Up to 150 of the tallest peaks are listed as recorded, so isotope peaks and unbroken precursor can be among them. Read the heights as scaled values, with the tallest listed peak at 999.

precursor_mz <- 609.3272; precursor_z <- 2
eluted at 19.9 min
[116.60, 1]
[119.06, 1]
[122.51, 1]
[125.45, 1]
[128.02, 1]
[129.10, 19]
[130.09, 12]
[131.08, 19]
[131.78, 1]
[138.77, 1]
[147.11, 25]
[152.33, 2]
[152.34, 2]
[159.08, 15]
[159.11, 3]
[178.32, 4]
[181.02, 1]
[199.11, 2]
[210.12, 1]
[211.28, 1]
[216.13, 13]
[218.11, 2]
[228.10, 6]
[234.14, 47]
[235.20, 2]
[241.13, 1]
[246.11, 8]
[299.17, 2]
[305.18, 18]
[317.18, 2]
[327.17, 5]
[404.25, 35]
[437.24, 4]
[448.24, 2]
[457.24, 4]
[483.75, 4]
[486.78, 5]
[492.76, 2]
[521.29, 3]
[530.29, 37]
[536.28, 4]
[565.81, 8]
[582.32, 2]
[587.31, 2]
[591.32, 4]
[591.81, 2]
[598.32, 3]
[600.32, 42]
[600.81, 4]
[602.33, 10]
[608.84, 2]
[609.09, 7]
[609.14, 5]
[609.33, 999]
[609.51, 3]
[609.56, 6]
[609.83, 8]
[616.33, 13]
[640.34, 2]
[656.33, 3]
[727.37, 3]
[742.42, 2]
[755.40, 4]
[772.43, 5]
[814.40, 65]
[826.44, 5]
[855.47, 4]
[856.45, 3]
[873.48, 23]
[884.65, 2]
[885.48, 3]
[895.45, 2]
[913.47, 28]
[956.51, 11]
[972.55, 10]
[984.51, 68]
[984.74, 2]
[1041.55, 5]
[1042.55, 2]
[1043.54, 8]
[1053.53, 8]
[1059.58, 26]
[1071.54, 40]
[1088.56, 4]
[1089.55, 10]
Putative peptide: SASVTRPDVASK
Confidence: 99%
Monoisotopic mass: 1216.6412 Da; Precursor mass error: -1.1 ppm; Intensity explained: 94%; Bonds covered: 10 of 11; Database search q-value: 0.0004; Stretches of unproven order: P7-D8
Explained peaks: 129.10 -> y1-H2O | 130.09 -> y1-NH3 | 131.08 -> a2 | 147.11 -> y1 | 159.08 -> b2 | 216.13 -> y2-H2O | 218.11 -> a3 | 228.10 -> b3-H2O | 234.14 -> y2 | 246.11 -> b3 | 305.18 -> y3 | 327.17 -> b4-H2O | 404.25 -> y4 | 437.24 -> y8^2 | 448.24 -> b9-H2O^2 | 457.24 -> b9^2 | 483.75 -> b10-H2O^2 | 486.78 -> y9^2 | 492.76 -> b10^2 | 521.29 -> y10-H2O^2 | 530.29 -> y10^2 | 536.28 -> b11^2 | 565.81 -> y11^2 | 598.32 -> y6-H2O | 600.32 -> p-H2O^2 | 600.81 -> p-NH3^2 | 602.33 -> b6 | 609.33 -> p^2 | 609.83 -> p^2+i | 616.33 -> y6 | 755.40 -> y7-NH3 | 772.43 -> y7 | 814.40 -> b8 | 855.47 -> y8-H2O | 856.45 -> y8-NH3 | 873.48 -> y8 | 885.48 -> a9 | 913.47 -> b9 | 956.51 -> a10 | 972.55 -> y9 | 984.51 -> b10 | 1043.54 -> a11 | 1053.53 -> b11-H2O | 1059.58 -> y10 | 1071.54 -> b11

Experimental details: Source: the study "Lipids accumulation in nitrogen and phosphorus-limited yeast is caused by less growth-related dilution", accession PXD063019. The study covers Yarrowia lipolytica and Rhodotorula toruloides. Protease for the digest: trypsin. These are HCD spectra.